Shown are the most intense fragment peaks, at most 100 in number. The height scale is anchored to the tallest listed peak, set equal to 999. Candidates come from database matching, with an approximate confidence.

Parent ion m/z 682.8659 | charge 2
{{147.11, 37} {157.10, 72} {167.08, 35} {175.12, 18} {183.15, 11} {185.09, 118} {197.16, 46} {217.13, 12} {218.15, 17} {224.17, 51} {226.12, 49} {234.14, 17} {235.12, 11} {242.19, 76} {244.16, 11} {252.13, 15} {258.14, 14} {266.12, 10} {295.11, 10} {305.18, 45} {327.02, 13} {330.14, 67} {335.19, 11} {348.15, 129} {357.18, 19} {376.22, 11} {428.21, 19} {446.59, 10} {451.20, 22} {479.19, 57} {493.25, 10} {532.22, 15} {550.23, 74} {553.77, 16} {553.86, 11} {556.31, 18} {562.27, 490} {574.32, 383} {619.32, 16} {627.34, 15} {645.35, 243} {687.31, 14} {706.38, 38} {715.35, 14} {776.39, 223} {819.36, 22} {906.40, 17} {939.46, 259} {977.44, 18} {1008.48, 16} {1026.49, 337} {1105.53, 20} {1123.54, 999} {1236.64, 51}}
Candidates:
- KIPSYMAPTASAK, probability 99%
Precursor error: +0.2 ppm
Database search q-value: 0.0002
Fragment annotation: y1 147.11 | internal-PS-CO 157.10 | internal-PS-H2O 167.08 | internal-PS 185.09 | y2 218.15 | b2-H2O 224.17 | b2 242.19 | internal-YM 295.11 | y3 305.18 | internal-PSY-H2O 330.14 | internal-PSY 348.15 | internal-PTAS 357.18 | y4 376.22 | internal-PTASA 428.21 | internal-PSYM 479.19 | internal-PSYMA 550.23 | y6-H2O 556.31 | y11^2 562.27 | y6 574.32 | y7-H2O 627.34 | y7 645.35 | y8 776.39 | y9 939.46 | y10-H2O 1008.48 | y10 1026.49 | y11-H2O 1105.53 | y11 1123.54 | y12 1236.64

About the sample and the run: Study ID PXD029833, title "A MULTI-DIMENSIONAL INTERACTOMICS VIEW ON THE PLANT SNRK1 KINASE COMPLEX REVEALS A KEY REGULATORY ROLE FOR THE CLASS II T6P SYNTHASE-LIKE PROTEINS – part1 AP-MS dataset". Source organism: Arabidopsis thaliana. Protein digestion was performed with trypsin.